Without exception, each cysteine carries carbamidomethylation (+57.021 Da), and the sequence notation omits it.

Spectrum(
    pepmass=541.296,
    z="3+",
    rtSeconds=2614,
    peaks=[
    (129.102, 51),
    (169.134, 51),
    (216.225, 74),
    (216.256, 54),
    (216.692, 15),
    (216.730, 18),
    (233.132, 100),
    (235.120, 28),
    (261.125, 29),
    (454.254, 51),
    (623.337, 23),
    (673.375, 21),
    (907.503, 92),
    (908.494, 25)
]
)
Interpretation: M[Oxidation]LVQAGVPHEVLNAK (low)
Observed mass: 1620.866 Da
Identified fragments: y6 673.375, y8 907.503, y8++ 454.254, b2 261.125, y1-H2O 129.102, y12-NH3++ 623.337, a2 233.132, internal PH 235.120

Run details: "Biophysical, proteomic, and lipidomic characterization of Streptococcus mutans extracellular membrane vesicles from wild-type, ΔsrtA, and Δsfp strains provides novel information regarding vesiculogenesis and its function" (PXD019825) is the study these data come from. The sample analysed here came from Streptococcus mutans serotype C. Recorded for this sample: material: cytoplasmic membrane; medium: Terleckyj defined medium; genotype: srtA deletion. Protease for the digest: trypsin. The mass spectrometer used for acquisition was Q Exactive HF.